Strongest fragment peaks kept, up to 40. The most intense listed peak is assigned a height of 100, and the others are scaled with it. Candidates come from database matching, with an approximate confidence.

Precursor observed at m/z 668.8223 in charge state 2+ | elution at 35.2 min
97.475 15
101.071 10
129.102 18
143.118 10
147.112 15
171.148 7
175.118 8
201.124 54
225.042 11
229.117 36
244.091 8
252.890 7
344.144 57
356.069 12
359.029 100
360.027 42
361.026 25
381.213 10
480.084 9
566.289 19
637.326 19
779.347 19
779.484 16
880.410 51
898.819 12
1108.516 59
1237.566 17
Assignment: VEDIDQAGQSFK
Posterior probability: 99%
Chemical formula: C57H89N15O22
Matched intensity: 56%
Backbone bonds with an ion: 8 of 11
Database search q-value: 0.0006
Measured neutral mass: 1335.630 Da
Residues whose order the peaks leave open: D5-Q6, G8-Q9, S10-F11
Matched peaks: 101.071 (immonium Q), 129.102 (y1-H2O), 147.112 (y1), 201.124 (a2), 229.117 (b2), 244.091 (DQ internal), 344.144 (b3), 381.213 (y3), 566.289 (y5), 637.326 (y6), 880.410 (y8), 1108.516 (y10), 1237.566 (y11)

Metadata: The sample originates from Paramecium tetraurelia. Enzymatic digestion was performed using trypsin. Recorded on timsTOF Pro 2.